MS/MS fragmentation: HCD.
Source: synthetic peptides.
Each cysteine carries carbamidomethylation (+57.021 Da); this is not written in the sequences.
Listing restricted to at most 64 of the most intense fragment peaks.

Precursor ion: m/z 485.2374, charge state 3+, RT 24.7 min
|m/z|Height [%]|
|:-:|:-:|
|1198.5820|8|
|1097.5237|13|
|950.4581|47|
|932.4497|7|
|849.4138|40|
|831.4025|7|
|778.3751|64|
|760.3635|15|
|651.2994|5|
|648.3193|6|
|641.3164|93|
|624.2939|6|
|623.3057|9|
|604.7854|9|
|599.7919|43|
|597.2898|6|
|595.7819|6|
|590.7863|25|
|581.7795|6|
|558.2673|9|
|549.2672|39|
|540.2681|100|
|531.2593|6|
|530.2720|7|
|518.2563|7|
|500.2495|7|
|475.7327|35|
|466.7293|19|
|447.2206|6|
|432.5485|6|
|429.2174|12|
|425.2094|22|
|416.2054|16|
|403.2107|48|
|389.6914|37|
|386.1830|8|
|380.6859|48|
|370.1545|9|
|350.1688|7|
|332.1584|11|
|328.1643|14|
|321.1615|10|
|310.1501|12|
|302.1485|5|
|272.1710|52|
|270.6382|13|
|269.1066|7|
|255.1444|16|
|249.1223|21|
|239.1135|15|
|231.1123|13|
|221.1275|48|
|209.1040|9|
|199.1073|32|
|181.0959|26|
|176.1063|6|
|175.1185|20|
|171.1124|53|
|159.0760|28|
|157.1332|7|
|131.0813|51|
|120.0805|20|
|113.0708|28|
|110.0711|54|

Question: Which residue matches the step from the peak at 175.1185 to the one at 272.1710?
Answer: The peaks are 97.0525 apart, matching proline (P) with residue mass 97.0528.

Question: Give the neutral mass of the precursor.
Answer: Result 1452.690 Da; calc: (m/z − 1.00728) × 3.

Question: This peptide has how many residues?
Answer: The peptide has 13 residues.

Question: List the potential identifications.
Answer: GTPTFTAHTHMPR - 99%

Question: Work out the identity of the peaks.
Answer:
  110.0711 imm H
  120.0805 imm F
  131.0813 a2
  159.0760 b2
  171.1124 TP-CO internal
  175.1185 y1
  181.0959 TP-H2O internal
  199.1073 TP internal
  209.1040 AH internal
  221.1275 TF-CO internal
  231.1123 TF-H2O internal
  239.1135 HT internal
  249.1223 TF internal
  255.1444 y2-NH3
  269.1066 HM internal
  270.6382 y4++
  272.1710 y2
  310.1501 TAH internal
  321.1615 y5++
  332.1584 TFT-H2O internal
  350.1688 TFT internal
  370.1545 THM internal
  380.6859 y6-H2O++
  386.1830 y3-NH3
  389.6914 y6++
  403.2107 y3
  416.2054 y7-H2O++
  425.2094 y7++
  432.5485 y11+++
  447.2206 TPTF internal
  466.7293 y8-H2O++
  475.7327 y8++
  518.2563 PTFTA internal
  540.2681 y4
  549.2672 y9++
  590.7863 y10-H2O++
  599.7919 y10++
  623.3057 y5-H2O
  624.2939 y5-NH3
  641.3164 y5
  648.3193 y11++
  760.3635 y6-H2O
  778.3751 y6
  831.4025 y7-H2O
  849.4138 y7
  932.4497 y8-H2O
  950.4581 y8
  1097.5237 y9
  1198.5820 y10